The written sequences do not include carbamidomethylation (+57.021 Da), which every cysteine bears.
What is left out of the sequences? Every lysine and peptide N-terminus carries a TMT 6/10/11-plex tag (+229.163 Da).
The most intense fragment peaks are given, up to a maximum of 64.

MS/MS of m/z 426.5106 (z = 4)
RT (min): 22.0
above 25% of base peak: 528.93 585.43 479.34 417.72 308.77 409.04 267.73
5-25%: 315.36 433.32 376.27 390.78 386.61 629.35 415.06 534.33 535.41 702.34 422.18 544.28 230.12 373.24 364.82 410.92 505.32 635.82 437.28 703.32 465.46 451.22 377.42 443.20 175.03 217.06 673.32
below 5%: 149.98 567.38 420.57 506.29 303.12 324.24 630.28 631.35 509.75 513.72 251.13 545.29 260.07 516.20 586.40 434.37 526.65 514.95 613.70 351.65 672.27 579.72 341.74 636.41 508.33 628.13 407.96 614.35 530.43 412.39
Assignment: RDDEVIVLTGK
Estimated confidence: 99%
Theoretical neutral mass: 1702.0031 Da
Intensity explained: 54%
Cleavages seen: 7 of 10
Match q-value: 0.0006
Protein: Large ribosomal subunit protein uL24 (rplX, P60625)
Protein positions: 7-17
Taxon: Escherichia coli
Explained peaks:
mz,ion
528.93,b7²⁺
585.43,b8²⁺
479.34,b6²⁺
308.77,b3²⁺
267.73,y3²⁺
433.32,y2
376.27,y1
629.35,y4-H2O
534.33,y3
422.18,p-H2O⁴⁺
544.28,y8²⁺
373.24,b4²⁺
377.42,y1 M+1
630.28,y4-H2O M+1
434.37,y2 M+1

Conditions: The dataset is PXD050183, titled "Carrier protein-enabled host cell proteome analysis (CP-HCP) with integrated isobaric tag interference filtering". Species sampled: Escherichia coli. The digesting enzyme was trypsin. The instrument in this experiment was Orbitrap Fusion; ions were fragmented by CID. The fragment scans are low resolution (about ±0.5 m/z).